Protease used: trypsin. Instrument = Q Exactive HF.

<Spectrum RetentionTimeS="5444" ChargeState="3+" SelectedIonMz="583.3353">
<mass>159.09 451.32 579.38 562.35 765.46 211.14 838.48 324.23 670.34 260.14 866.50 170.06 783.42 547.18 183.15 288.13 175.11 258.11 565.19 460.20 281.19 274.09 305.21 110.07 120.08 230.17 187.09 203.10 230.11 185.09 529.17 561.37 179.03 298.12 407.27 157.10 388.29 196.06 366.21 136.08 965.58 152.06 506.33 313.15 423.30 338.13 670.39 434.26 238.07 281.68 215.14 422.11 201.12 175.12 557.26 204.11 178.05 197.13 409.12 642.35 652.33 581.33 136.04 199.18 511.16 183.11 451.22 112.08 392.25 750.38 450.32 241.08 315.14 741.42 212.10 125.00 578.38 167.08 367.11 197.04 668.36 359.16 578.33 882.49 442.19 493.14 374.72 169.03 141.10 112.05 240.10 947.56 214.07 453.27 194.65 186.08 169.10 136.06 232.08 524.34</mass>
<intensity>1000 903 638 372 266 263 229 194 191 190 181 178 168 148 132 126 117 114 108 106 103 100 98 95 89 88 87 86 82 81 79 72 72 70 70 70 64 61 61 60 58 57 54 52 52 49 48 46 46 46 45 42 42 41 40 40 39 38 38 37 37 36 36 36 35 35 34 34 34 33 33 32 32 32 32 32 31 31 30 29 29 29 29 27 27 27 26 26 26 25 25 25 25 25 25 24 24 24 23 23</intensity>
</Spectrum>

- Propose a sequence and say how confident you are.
  TTQEPLIVTWQK(+304.21) (99%)

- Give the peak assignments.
  Imm-W = 159.09 | a2 = 175.11 | internal-VT-18 = 183.11 | internal-PL-28 = 183.15 | b2-18 = 185.09 | internal-VT = 201.12 | b2 = 203.10 | internal-PL = 211.14 | internal-TQ-18 = 212.10 | internal-TQ = 230.11 | internal-QE-18 = 240.10 | internal-QE = 258.11 | internal-TW-28 = 260.14 | y2-17^2 = 281.68 | internal-TW = 288.13 | tag ion = 305.21 | b3-18 = 313.15 | internal-WQ = 315.14 | internal-PLI = 324.23 | internal-TQE = 359.16 | y3-17^2 = 374.72 | internal-PLIV = 423.30 | b4-18 = 442.19 | y1 = 451.32 | internal-EPLI = 453.27 | b4 = 460.20 | internal-PLIVT = 524.34 | b5 = 557.26 | y2-18 = 561.37 | y2-17 = 562.35 | y2 = 579.38 | a6 = 642.35 | b6-18 = 652.33 | b6 = 670.34 | y3 = 765.46 | b7 = 783.42 | y4 = 866.50 | b8 = 882.49 | y5-18 = 947.56 | y5 = 965.58

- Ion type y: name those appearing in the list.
  y1, y2, y3, y4 and y5.

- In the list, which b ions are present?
  b2, b4, b5, b6, b7 and b8.

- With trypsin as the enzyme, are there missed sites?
  The peptide contains none.

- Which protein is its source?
  OX-2 membrane glycoprotein (Cd200, P04218), residues 55 to 66.